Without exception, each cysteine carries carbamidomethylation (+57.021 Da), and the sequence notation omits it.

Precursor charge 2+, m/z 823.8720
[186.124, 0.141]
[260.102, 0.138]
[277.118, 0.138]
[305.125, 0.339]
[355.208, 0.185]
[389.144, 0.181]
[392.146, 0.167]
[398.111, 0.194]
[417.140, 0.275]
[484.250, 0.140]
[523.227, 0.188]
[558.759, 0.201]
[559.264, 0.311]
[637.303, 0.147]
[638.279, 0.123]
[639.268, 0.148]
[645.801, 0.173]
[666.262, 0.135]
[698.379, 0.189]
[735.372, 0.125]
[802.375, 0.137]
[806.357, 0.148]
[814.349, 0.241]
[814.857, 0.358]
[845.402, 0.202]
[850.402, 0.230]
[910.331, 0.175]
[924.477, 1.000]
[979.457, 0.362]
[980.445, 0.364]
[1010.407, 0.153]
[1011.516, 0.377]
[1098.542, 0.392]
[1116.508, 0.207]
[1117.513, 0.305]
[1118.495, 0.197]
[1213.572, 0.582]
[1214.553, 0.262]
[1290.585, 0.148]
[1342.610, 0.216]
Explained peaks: 277.118 -> int FE | 305.125 -> b2 | 355.208 -> y3 | 392.146 -> int FED | 417.140 -> b3-NH3 | 484.250 -> y4 | 698.379 -> y6 | 814.857 -> parent-H2O(2+) | 924.477 -> y8 | 1011.516 -> y9 | 1098.542 -> y10 | 1213.572 -> y11 | 1342.610 -> y12
Suggested sequence: [Carbamyl]-NFEDSSPETLEAHK - 99%
Modifications: carbamylation on the N-terminus
Elemental formula: C69H103N19O28
Theoretical neutral mass: 1645.7220 Da
Share of listed intensity explained: 45%
Species: Homo sapiens
Neutral mass: 1645.729 Da

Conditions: Sampled organism(s): Homo sapiens. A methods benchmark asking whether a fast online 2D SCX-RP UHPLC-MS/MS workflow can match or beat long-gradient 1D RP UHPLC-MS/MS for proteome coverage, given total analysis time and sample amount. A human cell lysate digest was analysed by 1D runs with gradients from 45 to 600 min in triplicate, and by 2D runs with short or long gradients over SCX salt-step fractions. Conditions of this sample: run type: fraction series; material: cell lysate tryptic digest; method: 2D SCX-RP UHPLC-MS/MS, long gradients; fraction: SCX 10 mM salt step. Proteolysis was carried out with trypsin. Fragmentation was carried out by HCD.